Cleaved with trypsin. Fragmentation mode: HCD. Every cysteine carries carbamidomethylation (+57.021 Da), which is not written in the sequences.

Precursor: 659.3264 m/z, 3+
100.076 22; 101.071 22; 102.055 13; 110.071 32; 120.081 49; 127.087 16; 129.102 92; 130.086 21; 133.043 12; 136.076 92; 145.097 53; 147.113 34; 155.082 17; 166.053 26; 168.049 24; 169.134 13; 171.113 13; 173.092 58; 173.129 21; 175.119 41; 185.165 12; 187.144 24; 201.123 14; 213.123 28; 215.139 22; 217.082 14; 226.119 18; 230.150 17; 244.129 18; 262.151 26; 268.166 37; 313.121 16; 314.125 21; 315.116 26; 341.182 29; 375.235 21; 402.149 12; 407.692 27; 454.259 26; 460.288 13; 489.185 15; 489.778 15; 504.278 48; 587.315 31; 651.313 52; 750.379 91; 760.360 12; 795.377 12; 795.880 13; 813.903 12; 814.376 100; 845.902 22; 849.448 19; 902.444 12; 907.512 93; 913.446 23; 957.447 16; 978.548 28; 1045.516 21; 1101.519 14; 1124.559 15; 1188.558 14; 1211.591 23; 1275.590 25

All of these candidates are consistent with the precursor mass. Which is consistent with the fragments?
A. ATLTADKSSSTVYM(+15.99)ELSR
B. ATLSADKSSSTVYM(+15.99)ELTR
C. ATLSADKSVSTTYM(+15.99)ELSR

It's A: ATLTADKSSSTVYM(+15.99)ELSR. Compare the matched b and y ions: 15 for A, 4 for B and 10 for C.

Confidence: 99%
Peak assignments: imm E (102.055), imm Y (136.076), a2 (145.097), b2-H2O (155.082), b2 (173.092), TV-CO internal (173.129), y1 (175.119), TL-CO internal (187.144), TV internal (201.123), TL internal (215.139), y4-NH3²⁺ (244.129), y2 (262.151), b3-H2O (268.166), y3 (375.235), y6²⁺ (407.692), y4 (504.278), y5-CH4SO (587.315), y5 (651.313), y6-CH4SO (750.379), y14²⁺ (795.377), y14²⁺ isotope (795.880), y15-CH4SO²⁺ (813.903), y6 (814.376), y15²⁺ (845.902), y7-CH4SO (849.448), y16²⁺ (902.444), y7 (913.446), b11-H2O (1045.516), y9 (1101.519), y10-CH4SO (1124.559), y10 (1188.558), y11-CH4SO (1211.591), y11 (1275.590)